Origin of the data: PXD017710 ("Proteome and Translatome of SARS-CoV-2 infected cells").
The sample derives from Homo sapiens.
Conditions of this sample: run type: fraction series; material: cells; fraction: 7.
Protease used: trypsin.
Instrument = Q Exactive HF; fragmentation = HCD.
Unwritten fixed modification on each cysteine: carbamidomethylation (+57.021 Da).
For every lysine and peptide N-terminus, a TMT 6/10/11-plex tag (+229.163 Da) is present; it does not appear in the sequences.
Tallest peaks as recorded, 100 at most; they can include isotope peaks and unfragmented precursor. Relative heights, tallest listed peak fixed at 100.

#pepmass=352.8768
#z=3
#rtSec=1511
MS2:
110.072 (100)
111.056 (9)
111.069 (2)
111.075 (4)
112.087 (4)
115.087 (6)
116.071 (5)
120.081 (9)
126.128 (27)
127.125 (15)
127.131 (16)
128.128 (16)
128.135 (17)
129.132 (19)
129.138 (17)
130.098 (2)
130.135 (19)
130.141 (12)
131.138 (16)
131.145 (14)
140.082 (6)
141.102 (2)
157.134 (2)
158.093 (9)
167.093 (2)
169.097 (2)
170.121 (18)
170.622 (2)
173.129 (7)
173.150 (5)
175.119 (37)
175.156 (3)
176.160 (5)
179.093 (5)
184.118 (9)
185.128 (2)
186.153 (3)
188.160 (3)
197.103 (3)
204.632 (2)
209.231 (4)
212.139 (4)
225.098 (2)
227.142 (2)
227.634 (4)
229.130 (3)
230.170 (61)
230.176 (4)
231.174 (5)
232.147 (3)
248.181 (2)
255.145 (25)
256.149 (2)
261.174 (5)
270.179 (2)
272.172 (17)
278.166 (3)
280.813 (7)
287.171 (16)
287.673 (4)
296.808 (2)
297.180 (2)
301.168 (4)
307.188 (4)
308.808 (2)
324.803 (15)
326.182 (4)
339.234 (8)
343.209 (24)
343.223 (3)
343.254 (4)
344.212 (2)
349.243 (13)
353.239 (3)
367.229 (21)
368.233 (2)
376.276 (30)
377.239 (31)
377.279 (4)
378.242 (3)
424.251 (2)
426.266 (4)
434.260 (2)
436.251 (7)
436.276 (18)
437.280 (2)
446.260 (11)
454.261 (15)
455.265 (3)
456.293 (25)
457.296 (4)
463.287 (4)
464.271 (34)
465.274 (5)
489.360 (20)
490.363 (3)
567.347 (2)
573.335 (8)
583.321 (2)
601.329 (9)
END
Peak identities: 175.119 (y1), 272.172 (y2), 343.209 (y3), 456.293 (y4), 297.180 (y5^2), 377.239 (b1), 464.271 (b2), 601.329 (b3), 301.168 (b3^2), 158.093 (y1-NH3), 255.145 (y2-NH3), 326.182 (y3-NH3), 446.260 (b2-H2O), 583.321 (b3-H2O), 349.243 (a1), 436.276 (a2), 573.335 (a3), 141.102 (internal-AP-CO), 157.134 (internal-LA-CO), 169.097 (internal-AP), 185.128 (internal-LA), 197.103 (internal-SH-CO), 225.098 (internal-SH), 110.072 (H immonium), 112.087 (R-NH3 immonium), 120.081 (F immonium), 230.170 (whole tag), 126.128 (tag reporter), 127.125 (tag reporter), 127.131 (tag reporter), 128.128 (tag reporter), 128.135 (tag reporter), 129.132 (tag reporter), 129.138 (tag reporter), 130.135 (tag reporter), 130.141 (tag reporter), 131.138 (tag reporter), 131.145 (tag reporter), 111.075 (H immonium+i), 231.174 (whole tag+i), 256.149 (y2-NH3+i), 344.212 (y3+i), 378.242 (b1+i), 437.280 (a2+i), 457.296 (y4+i), 465.274 (b2+i)
Sequence: FSHLAPR
Est. probability: 99%
Not ruled out: none
Mods: only the fixed ones; Theoretical neutral mass: 1055.6079 Da; Share of listed intensity explained: 68%; Cleavages seen: 6 of 6; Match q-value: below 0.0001; Precursor neutral mass: 1055.609 Da